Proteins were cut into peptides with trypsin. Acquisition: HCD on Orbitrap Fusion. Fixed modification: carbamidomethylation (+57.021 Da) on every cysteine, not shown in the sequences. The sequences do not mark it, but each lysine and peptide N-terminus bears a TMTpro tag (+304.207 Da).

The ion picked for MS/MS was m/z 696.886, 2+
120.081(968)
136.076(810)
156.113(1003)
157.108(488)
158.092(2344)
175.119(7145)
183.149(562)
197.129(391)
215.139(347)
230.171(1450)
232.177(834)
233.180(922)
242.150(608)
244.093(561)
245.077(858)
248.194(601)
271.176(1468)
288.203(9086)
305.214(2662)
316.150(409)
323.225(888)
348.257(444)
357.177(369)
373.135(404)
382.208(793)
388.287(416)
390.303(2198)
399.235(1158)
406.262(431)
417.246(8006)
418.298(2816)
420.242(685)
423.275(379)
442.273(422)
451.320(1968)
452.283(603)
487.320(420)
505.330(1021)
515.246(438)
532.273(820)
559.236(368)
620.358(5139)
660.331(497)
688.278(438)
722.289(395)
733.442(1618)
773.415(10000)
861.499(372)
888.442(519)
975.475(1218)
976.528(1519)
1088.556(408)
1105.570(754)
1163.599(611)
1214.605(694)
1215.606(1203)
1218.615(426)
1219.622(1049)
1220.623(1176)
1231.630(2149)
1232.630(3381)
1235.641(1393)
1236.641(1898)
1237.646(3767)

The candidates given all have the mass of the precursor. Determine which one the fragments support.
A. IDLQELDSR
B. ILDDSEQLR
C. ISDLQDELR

C; ISDLQDELR. Matches (b and y ions) = 3 for A, 5 for B and 15 for C.

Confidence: almost certain, 99%
Interpreted peaks:
157.108: y1-H2O
158.092: y1-NH3
175.119: y1
242.150: internal LQ
244.093: internal QD
245.077: internal DE
271.176: y2-NH3
288.203: y2
305.214: tag ion
316.150: internal SDL
357.177: internal DLQ
373.135: internal QDE
390.303: a1
399.235: y3-H2O
417.246: y3
418.298: b1
487.320: b2-H2O
505.330: b2
515.246: y4-NH3
532.273: y4
620.358: b3
660.331: y5
733.442: b4
773.415: y6
861.499: b5
888.442: y7
975.475: y8
976.528: b6
1105.570: b7